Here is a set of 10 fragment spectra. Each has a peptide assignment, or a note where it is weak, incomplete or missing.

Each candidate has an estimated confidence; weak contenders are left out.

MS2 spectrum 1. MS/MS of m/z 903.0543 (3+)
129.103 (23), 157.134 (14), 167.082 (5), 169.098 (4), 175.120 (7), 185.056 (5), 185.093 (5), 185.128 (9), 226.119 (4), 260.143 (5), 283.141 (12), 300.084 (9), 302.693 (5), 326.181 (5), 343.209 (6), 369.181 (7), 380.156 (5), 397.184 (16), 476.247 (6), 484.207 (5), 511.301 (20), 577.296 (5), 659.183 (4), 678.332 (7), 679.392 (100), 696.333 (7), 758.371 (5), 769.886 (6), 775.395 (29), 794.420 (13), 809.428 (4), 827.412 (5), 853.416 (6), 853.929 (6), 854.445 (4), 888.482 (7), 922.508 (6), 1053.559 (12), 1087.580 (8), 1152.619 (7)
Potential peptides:
* LAS(ph)DDEDDLDGDDVVMKDPAPAPAR (confident, 99%)
Chemical formula: C108H172N29O48PS; Mass error: +1.6 ppm; Protein match: DNA topoisomerase 2 (NCU06338, V5IMJ3); Observed mass: 2706.141 Da
Peak labels: 175.120: y1, 343.209: y3, 511.301: y5, 679.392: y7, 794.420: y8, 922.508: y9, 1053.559: y10, 1152.619: y11, 769.886: y15^2, 827.412: y16^2, 185.128: b2, 326.181: y3-NH3, 369.181: b4-H3PO4, 484.207: b5-H3PO4, 157.134: a2, 169.098: internal PA, 260.143: internal MK

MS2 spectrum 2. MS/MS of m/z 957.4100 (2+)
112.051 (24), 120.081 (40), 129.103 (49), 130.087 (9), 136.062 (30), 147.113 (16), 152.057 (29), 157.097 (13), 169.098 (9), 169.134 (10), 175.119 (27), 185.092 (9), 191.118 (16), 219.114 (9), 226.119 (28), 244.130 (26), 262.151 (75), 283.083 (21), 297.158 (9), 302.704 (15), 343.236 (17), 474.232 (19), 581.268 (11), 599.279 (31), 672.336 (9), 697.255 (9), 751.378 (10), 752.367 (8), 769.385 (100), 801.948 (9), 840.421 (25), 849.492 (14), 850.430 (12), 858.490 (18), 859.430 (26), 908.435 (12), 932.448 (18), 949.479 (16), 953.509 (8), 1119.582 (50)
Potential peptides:
* KDS(ph)TGGAPS(ph)IAPPTPDSR (likely, 70%)
* KDST(ph)GGAPS(ph)IAPPTPDSR (unlikely, 30%)
Protein match: Calcium-transporting ATPase (nca-2, Q1K6I5); Observed mass: 1912.805 Da
Peak labels under the best match: 175.119: y1, 262.151: y2, 474.232: y4, 672.336: y6, 769.385: y7, 840.421: y8, 953.509: y9, 244.130: b2, 697.255: b7, 751.378: y7-H2O, 1119.582: y11-H3PO4, 226.119: b2-H2O, 599.279: b7-H3PO4, 169.098: internal AP

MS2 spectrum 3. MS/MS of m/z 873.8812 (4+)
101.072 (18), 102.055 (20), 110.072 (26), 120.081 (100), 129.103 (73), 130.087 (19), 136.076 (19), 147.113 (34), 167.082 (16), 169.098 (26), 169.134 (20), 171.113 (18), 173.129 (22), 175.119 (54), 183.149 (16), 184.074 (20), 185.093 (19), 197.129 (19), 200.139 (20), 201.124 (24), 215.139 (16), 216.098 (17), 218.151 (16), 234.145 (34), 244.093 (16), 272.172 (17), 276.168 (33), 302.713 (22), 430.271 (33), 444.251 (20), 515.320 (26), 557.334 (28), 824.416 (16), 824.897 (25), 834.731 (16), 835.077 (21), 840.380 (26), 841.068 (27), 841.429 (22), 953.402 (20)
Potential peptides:
* GNDSVSHANAFSLLADAGDHPGS(ph)PPSASAS(ph)PALSK (unlikely, 25%)
* GNDSVSHANAFS(ph)LLADAGDHPGSPPSASAS(ph)PALSK (unlikely, 15%)
Observed mass: 3491.496 Da
Peak labels under the best match: 147.113: y1, 234.145: y2, 515.320: y5, 840.380: y8, 953.402: b10, 129.103: y1-H2O, 130.087: y1-NH3, 201.124: y4-NH3^2, 244.093: internal DAG, 110.072: imm(H), 120.081: imm(F)

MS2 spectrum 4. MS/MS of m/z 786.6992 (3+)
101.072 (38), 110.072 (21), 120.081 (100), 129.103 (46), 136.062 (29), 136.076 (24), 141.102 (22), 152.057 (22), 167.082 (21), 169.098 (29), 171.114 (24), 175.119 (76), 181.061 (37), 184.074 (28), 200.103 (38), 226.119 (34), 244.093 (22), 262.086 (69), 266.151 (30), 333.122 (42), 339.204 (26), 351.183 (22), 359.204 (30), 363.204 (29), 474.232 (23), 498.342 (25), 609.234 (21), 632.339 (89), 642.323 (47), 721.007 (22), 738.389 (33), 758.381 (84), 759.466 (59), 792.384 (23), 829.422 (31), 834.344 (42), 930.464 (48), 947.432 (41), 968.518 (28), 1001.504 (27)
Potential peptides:
* NM(ox)AFEPAGLIAQATAGS(ph)PTASTR (confident, 99%)
Chemical formula: C96H157N28O37PS; Mass error: +1.5 ppm; Protein match: Ubiquitin-like protease family profile domain-containing protein (NCU01366, V5IP91); Observed mass: 2357.076 Da
Peak labels: 175.119: y1, 363.204: y3, 632.339: y6, 262.086: b2, 333.122: b3, 609.234: b5, 834.344: b8, 947.432: b9, 351.183: y7-H3PO4^2, 758.381: y8-H3PO4, 829.422: y9-H3PO4, 930.464: y10-H3PO4, 1001.504: y11-H3PO4, 141.102: internal PA-CO, 169.098: internal PA, 171.114: internal GL, 200.103: internal AQ, 226.119: internal PAG, 339.204: internal PAGL, 101.072: imm(Q), 120.081: imm(F)

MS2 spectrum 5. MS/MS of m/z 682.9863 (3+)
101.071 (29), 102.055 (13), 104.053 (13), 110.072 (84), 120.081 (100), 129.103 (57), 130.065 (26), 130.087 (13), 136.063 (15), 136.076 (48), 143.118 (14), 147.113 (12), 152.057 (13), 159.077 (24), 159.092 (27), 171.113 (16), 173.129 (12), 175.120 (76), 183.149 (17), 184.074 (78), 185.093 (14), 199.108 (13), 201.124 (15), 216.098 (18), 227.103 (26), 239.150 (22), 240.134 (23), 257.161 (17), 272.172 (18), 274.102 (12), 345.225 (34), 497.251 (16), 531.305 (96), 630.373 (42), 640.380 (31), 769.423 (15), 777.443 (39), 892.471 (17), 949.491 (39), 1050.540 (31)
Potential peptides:
* QKTWGTS(ph)QTGDFVWAVR (possible, 40%)
* QKT(ph)WGTSQTGDFVWAVR (unlikely, 30%)
* QKTWGT(ph)SQTGDFVWAVR (unlikely, 25%)
Protein match: Gasdermin-like protein rcd-1-1 (rcd-1-1, Q7SBA0); Observed mass: 2045.937 Da
Peak labels under the best match: 175.120: y1, 345.225: y3, 531.305: y4, 630.373: y5, 777.443: y6, 892.471: y7, 949.491: y8, 1050.540: y9, 257.161: b2, 239.150: b2-H2O, 240.134: b2-NH3, 120.081: b2-H2O^2, 101.071: a1, 143.118: internal AV-CO, 159.077: internal GT, 171.113: internal AV, 274.102: internal TGD, 159.092: imm(W)

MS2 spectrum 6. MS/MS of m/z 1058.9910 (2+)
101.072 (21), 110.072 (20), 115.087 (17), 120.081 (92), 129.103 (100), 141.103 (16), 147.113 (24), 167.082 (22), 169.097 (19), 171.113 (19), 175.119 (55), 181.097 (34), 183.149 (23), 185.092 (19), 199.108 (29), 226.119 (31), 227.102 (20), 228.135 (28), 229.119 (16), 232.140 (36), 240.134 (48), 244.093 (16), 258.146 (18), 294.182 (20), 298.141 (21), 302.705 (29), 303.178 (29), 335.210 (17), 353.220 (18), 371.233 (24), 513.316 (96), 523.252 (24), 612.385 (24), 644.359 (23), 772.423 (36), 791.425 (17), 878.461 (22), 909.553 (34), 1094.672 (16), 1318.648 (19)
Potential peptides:
* EKLESNGGSGS(ph)LSFMPIAGR (possible, 55%)
* EKLESNGGS(ph)GSLSFMPIAGR (unlikely, 30%)
* EKLES(ph)NGGSGSLSFMPIAGR (unlikely, 5%)
Protein match: Spindle poison sensitivity protein Scp3 (NCU05007, Q7RWD0); Observed mass: 2115.967 Da
Peak labels under the best match: 175.119: y1, 232.140: y2, 303.178: y3, 513.316: y5, 644.359: y6, 791.425: y7, 878.461: y8, 258.146: b2, 371.233: b3, 1318.648: y14-H3PO4, 240.134: b2-H2O, 353.220: b3-H2O, 120.081: imm(F)

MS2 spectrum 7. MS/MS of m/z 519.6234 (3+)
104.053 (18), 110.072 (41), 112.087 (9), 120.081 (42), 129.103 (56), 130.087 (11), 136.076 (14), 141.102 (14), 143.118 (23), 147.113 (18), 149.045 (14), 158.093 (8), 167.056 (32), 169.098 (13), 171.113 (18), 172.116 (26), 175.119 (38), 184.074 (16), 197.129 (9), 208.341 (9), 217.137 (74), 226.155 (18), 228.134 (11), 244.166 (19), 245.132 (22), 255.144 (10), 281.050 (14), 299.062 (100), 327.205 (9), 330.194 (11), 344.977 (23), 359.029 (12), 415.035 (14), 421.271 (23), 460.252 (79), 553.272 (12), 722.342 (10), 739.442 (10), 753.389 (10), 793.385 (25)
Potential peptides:
* APKPAANLQIKT(ph)PK (probable, 90%)
Chemical formula: C67H118N19O21P; Mass error: -0.2 ppm; Protein match: Histidine--tRNA ligase, mitochondrial (NCU06914, Q7S3D9); Observed mass: 1555.848 Da
Peak labels: 147.113: y1, 244.166: y2, 553.272: y4, 169.098: b2, 129.103: y1-H2O, 130.087: y1-NH3, 226.155: y2-H2O, 327.205: y3-H3PO4, 141.102: a2

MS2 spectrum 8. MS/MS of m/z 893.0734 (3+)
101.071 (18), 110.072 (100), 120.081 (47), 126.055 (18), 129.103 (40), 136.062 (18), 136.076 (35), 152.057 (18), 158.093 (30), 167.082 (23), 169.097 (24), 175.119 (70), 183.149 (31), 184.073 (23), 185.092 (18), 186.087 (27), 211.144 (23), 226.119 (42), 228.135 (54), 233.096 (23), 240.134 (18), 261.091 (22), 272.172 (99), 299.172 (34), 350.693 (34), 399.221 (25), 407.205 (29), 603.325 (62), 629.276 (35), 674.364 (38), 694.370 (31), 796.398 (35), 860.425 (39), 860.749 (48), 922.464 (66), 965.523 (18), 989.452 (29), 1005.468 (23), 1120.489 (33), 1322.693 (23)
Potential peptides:
* SYRPVPPPAQSAAHDTDDYGIS(ph)PR (probable, 90%)
Chemical formula: C113H170N33O41P; Mass error: +0.5 ppm; Protein match: Actin cytoskeleton-regulatory complex protein SLA1 (NCU02978, V5IRG8); Observed mass: 2676.198 Da
Peak labels: 175.119: y1, 272.172: y2, 407.205: b3, 603.325: b5, 350.693: b6^2, 399.221: b7^2, 965.523: b9, 1322.693: b13, 158.093: y1-NH3, 674.364: y6-H3PO4, 1005.468: y9-H3PO4, 1120.489: y10-H3PO4, 629.276: y11-H3PO4^2, 233.096: b2-H2O, 169.097: internal PA, 101.071: imm(Q), 110.072: imm(H), 136.076: imm(Y)

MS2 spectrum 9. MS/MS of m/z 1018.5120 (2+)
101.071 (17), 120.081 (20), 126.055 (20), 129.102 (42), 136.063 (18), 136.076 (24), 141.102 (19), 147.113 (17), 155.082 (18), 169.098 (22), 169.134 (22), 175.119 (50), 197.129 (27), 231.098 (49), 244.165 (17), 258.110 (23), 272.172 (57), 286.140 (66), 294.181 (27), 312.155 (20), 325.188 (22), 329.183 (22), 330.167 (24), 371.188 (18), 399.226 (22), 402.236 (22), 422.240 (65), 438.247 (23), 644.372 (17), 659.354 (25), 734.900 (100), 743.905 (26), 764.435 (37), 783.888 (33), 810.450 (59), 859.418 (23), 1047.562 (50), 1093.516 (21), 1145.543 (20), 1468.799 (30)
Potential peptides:
* ADVLAPPVQPAS(ph)PSGSPLPR (probable, 90%)
Chemical formula: C87H143N24O30P; Mass error: -2.2 ppm; Protein match: Meiotically up-regulated 72 protein (NCU09079, V5IPY0); Observed mass: 2035.009 Da
Peak labels: 175.119: y1, 272.172: y2, 810.450: y8, 1145.543: y11, 783.888: y15^2, 286.140: b3, 399.226: b4, 1047.562: y11-H3PO4, 1468.799: y15-H3PO4, 734.900: y15-H3PO4^2, 294.181: internal PPV, 325.188: internal PVQ, 422.240: internal PPVQ, 101.071: imm(Q)

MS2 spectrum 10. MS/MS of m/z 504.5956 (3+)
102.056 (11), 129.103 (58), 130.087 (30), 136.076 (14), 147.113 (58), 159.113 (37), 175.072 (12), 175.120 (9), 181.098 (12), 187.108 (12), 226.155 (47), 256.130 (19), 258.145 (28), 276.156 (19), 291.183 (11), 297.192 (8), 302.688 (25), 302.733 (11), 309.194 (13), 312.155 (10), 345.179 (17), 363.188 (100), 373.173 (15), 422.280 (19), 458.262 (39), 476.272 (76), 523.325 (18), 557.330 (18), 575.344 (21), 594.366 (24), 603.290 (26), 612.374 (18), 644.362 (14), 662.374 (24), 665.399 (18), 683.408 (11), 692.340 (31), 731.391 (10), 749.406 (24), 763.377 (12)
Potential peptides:
* KPT(ph)ITAASSVISEK (probable, 95%)
Chemical formula: C62H111N16O25P; Mass error: +0.4 ppm; Protein match: Uncharacterized protein (NCU07747, Q7S1T1); Observed mass: 1510.765 Da
Peak labels: 147.113: y1, 276.156: y2, 363.188: y3, 476.272: y4, 575.344: y5, 662.374: y6, 749.406: y7, 226.155: b2, 692.340: b6, 763.377: b7, 129.103: y1-H2O, 130.087: y1-NH3, 258.145: y2-H2O, 345.179: y3-H2O, 458.262: y4-H2O, 557.330: y5-H2O, 644.362: y6-H2O, 731.391: y7-H2O, 309.194: b3-H3PO4, 422.280: b4-H3PO4, 523.325: b5-H3PO4, 603.290: b5-H2O, 594.366: b6-H3PO4, 665.399: b7-H3PO4, 159.113: internal SV-CO, 175.072: internal SS, 187.108: internal SV, 102.056: imm(E)

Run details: The sample material stems from Neurospora crassa. Proteolysis: trypsin. The measurements were made on Q Exactive.